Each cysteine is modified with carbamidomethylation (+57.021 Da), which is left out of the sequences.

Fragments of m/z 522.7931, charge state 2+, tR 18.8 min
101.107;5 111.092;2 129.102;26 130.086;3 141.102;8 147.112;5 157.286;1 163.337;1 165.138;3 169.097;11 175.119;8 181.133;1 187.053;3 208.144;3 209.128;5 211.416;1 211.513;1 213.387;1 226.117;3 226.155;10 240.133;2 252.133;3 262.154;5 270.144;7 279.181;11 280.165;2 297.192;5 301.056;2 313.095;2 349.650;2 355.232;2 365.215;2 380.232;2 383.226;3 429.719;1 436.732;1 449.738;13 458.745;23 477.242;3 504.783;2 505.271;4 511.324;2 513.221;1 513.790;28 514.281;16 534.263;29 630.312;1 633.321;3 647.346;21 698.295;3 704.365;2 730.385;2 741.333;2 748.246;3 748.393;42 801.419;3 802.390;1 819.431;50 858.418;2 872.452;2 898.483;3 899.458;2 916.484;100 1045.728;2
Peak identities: 175.119 = y1+, 477.242 = y4+, 534.263 = y5+, 647.346 = y6+, 748.393 = y7+, 819.431 = y8+, 916.484 = y9+, 458.745 = y9++, 226.155 = b2+, 297.192 = b3+, 511.324 = b5+, 730.385 = y7-H2O+, 801.419 = y8-H2O+, 899.458 = y9-NH3+, 449.738 = y9-H2O++, 208.144 = b2-H2O+, 209.128 = b2-NH3+, 279.181 = b3-H2O+, 280.165 = b3-NH3+, 380.232 = b4-H2O+, 101.107 = a1+, 513.790 = p-H2O++, 514.281 = p-NH3++, 141.102 = int PA-CO, 169.097 = int PA, 252.133 = int PAT-H2O, 270.144 = int PAT, 383.226 = int PATL
Candidate: KPATLGSNTR
Match probability: 0.99
Next best: none
Formula: C43H77N15O15; Calculated mass: 1043.5724 Da; Bond coverage: 7 of 9; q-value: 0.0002; Source protein: UDP-glucuronosyltransferase 2A3 (Ugt2a3, Q8BWQ1); Organism: Mus musculus; Observed mass: 1043.572 Da; Residues the ladder does not order: S7-T9

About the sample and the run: Species sampled: Mus musculus. Sample conditions: genotype: wild type; material: intestine; extract: integral membrane fraction (carbonate-extracted); time: adult. The protein sample was treated with trypsin for digestion.